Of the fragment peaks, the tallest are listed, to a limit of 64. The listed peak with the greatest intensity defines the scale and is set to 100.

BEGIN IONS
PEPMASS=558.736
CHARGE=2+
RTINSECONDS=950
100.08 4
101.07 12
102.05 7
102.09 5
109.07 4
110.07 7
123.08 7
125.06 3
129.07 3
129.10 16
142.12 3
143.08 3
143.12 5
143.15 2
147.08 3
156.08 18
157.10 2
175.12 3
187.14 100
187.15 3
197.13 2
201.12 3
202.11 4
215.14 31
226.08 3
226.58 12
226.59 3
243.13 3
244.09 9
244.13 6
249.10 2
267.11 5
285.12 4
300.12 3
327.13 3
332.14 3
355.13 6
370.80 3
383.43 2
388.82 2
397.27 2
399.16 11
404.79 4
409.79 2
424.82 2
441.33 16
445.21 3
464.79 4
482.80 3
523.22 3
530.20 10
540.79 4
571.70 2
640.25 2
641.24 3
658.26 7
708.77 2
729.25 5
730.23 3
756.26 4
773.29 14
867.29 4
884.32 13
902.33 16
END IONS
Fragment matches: 101.07 is immonium Q; 102.05 is immonium E; 110.07 is immonium H; 156.08 is y1; 187.14 is a2; 197.13 is b2-H2O; 215.14 is b2; 243.13 is internal-LE; 244.09 is internal-DQ; 267.11 is y2-H2O; 285.12 is y2; 399.16 is y3; 530.20 is y4; 640.25 is y5-H2O; 641.24 is y5-NH3; 658.26 is y5; 756.26 is y6-NH3; 773.29 is y6; 884.32 is y7-H2O; 902.33 is y7
Rank 1: TLEDQMNEH
Chance of being right: 99%
Competing matches: nothing close
Taxon: Homo sapiens; Peptide ends: one end was not made by the enzyme; Residues whose order the peaks leave open: T1-L2

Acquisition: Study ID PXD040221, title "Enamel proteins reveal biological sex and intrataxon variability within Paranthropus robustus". Peptides were produced with trypsin as the protease. For these spectra the fragmentation method was HCD.